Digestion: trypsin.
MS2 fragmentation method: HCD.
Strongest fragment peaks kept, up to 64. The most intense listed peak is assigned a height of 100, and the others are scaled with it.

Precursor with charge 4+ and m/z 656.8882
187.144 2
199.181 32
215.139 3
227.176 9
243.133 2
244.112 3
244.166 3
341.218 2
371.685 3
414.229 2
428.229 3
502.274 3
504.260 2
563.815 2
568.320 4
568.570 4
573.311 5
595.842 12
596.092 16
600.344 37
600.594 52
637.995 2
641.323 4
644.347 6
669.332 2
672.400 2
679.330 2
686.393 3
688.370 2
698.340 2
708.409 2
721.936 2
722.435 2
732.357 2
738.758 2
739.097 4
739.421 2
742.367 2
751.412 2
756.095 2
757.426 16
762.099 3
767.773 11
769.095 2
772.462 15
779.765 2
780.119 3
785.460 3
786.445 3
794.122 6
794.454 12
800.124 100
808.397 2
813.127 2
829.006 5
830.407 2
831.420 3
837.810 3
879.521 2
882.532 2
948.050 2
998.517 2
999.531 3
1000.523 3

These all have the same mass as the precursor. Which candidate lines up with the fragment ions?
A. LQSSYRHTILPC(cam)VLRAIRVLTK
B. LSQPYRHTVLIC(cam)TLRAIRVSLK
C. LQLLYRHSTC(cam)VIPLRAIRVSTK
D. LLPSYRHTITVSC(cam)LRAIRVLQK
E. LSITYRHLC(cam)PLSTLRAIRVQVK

D, namely LLPSYRHTITVSC(cam)LRAIRVLQK.

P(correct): 99%
Annotation: {"y(4)^2": 244.17, "y(11)^2": 672.40, "y(12)^2": 721.94, "y(13)^2": 772.46, "y(14)^2": 829.01, "y(15)^2": 879.52, "y(16)^2": 948.05, "y(18)^3": 738.76, "y(19)^3": 767.77, "y(20)^3": 800.12, "y(20)^4": 600.34, "y(21)^3": 837.81, "b(2)": 227.18, "a(2)": 199.18, "int TI-28": 187.14, "int TI": 215.14, "int VLQ": 341.22, "int PSYR": 504.26, "int PSYRHT": 742.37, "y(20)^4 M+1": 600.59, "y(12)^2 M+1": 722.44, "y(18)^3 M+1": 739.10}